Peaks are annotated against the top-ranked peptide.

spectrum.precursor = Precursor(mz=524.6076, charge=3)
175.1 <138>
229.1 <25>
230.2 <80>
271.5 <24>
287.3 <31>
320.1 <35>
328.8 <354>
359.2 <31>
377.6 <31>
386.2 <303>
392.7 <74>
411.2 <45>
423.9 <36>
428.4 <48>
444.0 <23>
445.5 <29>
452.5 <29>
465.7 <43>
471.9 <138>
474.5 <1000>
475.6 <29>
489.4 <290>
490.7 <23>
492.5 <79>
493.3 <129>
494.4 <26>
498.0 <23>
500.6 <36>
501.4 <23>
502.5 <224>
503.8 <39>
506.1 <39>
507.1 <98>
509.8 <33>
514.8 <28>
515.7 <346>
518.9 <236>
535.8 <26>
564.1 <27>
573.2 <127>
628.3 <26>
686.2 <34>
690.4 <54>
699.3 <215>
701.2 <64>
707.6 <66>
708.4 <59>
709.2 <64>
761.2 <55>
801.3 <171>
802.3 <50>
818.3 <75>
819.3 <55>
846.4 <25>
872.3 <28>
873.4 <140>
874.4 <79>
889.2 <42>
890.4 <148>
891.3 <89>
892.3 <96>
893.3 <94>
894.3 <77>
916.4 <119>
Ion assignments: 175.1 [y1], 328.8 [y5++], 386.2 [y6++], 628.3 [y11++], 573.2 [b4], 686.2 [b5], 801.3 [b6], 916.4 [b7], 515.7 [b8++], 699.3 [b11++], 518.9 [precursor-H2O+++], 802.3 [b6 13C]
Top hit: (+229.16)-SGAQIDDNNPRR (confident, 99%)
Chemical formula: C60[13C]4H107N22[15N]O23; Calculated monoisotopic mass: 1570.8015 Da; Precursor mass error: -0.3 ppm; Intensity explained: 34%; Neutral mass: 1570.801 Da; Peptide ends: one end was not made by the enzyme

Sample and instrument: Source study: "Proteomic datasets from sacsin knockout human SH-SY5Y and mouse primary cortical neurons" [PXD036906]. Source species: Mus musculus. The proteins were cleaved with trypsin. Ion dissociation was performed by CID. The fragment scans are low resolution (about ±0.5 m/z).